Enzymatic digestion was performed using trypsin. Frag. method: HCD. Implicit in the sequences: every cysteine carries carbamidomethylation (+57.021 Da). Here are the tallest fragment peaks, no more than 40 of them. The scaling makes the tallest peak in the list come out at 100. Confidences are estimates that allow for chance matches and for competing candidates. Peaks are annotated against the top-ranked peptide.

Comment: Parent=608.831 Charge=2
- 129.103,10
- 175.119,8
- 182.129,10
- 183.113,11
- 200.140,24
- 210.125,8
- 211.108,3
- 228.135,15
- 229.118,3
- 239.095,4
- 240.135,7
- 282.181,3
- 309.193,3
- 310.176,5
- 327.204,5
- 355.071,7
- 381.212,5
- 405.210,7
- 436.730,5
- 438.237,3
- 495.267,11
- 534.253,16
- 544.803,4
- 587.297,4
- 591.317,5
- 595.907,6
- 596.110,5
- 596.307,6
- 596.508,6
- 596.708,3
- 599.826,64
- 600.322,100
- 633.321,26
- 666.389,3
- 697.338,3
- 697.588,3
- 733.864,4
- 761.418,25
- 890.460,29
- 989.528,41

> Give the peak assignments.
{"y1": 175.119, "a2": 200.140, "b2-H2O": 210.125, "b2-NH3": 211.108, "b2": 228.135, "internal VE": 229.118, "b3-H2O": 309.193, "b3-NH3": 310.176, "b3": 327.204, "y6^2+": 381.212, "y3": 405.210, "y7-H2O^2+": 436.730, "b4-H2O": 438.237, "y8^2+": 495.267, "y4": 534.253, "y9^2+": 544.803, "parent-H2O^2+": 599.826, "parent-NH3^2+": 600.322, "y5": 633.321, "b6-NH3": 666.389, "y6": 761.418, "y7": 890.460, "y8": 989.528}

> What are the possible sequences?
1) QVVEKVETER (secure, 99%)

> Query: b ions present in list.
b2 and b3.

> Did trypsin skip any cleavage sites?
Yes, 1: after K5.

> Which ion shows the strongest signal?
m/z 600.322 = parent-NH3^2+; the whole peptide after loss of ammonia.

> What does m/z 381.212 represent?
m/z 381.212, ion y6^2+, the last 6 residues (KVETER), charge 2+.